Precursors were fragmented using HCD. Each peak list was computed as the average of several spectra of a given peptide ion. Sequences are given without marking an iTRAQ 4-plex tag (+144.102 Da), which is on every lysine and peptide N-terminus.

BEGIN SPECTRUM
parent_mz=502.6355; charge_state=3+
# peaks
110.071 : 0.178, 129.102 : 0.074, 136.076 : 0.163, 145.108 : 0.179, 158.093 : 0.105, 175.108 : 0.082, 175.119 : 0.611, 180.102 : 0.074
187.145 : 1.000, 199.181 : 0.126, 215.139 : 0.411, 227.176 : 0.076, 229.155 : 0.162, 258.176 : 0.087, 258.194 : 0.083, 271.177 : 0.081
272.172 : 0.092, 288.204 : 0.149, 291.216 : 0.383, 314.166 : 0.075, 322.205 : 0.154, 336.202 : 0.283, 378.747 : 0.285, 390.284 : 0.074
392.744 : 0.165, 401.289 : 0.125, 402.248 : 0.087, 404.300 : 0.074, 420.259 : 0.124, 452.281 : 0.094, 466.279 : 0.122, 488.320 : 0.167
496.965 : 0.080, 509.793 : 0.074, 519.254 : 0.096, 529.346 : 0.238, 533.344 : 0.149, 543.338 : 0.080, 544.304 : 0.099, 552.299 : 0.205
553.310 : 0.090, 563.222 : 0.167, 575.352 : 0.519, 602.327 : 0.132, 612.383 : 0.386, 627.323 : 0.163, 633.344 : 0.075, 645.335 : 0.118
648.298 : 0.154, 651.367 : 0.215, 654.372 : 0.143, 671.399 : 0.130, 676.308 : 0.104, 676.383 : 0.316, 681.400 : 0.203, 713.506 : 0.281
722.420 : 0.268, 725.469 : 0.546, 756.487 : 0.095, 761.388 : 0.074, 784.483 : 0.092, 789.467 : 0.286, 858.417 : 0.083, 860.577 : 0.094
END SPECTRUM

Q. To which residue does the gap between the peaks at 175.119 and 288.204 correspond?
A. The observed gap, 113.085, agrees with the residue mass of leucine or isoleucine (L/I), 113.084.

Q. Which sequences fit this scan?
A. IREQLFSSLLR - 0.99

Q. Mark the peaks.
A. 175.119 y(1), 575.352 y(5), 336.202 b(4)(2+), 722.420 y(6), 145.108 cleaved tag, 488.320 y(4), 392.744 b(5)(2+), 288.204 y(2), 654.372 b(4)-NH3, 671.399 b(4), 401.289 y(3), 466.279 b(6)(2+), 158.093 y(1)-NH3, 544.304 b(8)-H2O(2+), 756.487 a(5), 272.172 b(3)(2+), 784.483 b(5), 553.310 b(8)(2+), 258.194 b(1), 271.177 y(2)-NH3, 496.965 parent-NH3(3+), 543.338 b(3), 509.793 b(7)(2+)

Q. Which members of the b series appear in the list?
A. b1, b3, b4, b5, b6, b7 and b8.

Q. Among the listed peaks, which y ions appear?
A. y1, y2, y3, y4, y5 and y6.